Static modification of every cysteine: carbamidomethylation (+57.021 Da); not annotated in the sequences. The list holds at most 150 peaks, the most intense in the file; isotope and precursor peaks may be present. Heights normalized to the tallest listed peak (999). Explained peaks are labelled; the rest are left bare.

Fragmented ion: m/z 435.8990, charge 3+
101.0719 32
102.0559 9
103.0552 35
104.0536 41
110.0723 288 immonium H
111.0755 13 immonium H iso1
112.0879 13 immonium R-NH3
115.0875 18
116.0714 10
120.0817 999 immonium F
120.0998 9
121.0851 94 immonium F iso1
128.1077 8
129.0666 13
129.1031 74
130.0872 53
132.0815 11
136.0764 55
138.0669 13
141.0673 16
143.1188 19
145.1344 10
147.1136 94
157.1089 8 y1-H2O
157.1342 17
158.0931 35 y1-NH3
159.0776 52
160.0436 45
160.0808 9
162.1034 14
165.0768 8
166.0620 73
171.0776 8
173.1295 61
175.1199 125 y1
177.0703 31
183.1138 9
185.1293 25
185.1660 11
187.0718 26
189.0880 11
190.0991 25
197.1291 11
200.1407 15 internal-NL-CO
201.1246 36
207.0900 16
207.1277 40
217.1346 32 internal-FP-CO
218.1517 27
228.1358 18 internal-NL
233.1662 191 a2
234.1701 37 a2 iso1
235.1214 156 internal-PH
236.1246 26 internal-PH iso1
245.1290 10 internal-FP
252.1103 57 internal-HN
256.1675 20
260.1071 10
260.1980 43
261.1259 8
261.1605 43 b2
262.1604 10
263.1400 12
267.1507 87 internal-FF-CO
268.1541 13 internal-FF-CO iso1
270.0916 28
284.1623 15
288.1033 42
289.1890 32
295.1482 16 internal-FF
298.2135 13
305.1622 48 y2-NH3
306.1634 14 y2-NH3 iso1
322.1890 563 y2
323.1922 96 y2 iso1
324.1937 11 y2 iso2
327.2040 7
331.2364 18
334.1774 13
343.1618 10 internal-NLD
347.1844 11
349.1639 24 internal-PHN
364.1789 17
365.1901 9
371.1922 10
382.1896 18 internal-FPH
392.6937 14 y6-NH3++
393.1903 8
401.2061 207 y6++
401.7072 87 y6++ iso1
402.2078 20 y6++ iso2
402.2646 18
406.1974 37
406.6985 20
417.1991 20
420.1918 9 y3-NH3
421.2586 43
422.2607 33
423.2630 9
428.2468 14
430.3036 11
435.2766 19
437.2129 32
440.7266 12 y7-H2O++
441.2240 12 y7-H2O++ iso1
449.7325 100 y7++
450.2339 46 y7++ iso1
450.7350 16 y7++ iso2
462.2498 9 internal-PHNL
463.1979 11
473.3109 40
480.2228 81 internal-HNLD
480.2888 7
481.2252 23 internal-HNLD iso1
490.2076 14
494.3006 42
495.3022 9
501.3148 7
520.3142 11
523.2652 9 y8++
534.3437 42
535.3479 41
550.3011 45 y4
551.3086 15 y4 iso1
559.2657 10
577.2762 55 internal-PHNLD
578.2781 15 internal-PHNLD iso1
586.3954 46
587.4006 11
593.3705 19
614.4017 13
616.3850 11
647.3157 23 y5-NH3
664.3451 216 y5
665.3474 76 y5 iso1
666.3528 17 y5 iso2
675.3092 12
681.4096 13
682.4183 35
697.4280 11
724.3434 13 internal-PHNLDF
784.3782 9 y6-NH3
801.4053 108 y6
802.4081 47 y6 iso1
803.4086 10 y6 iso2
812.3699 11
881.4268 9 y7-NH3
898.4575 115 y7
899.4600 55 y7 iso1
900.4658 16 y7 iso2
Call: LFFPHNLDFR
Est. probability: 0.99
Modified residues: none; Elemental formula: C64H88N16O14; Monoisotopic mass: 1304.6666 Da; Precursor mass error: +6.6 ppm; Explained intensity: 69%; Bonds covered: 7 of 9; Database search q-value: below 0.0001; Protein: DNA-directed RNA polymerase (RPO41, A0A1D8PCA4); Location: 774-783; Precursor neutral mass: 1304.675 Da; Residues the ladder does not order: L1-F2, L7-D8

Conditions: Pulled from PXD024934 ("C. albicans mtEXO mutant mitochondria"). Organism: Candida albicans. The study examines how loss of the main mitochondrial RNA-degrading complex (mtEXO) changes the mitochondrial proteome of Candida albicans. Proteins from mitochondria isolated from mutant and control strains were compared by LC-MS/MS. Conditions of this sample: material: isolated mitochondria; extract: FASP trypsin digest. The proteins had been digested by trypsin. Fragmentation: HCD; instrument: LTQ Orbitrap Elite.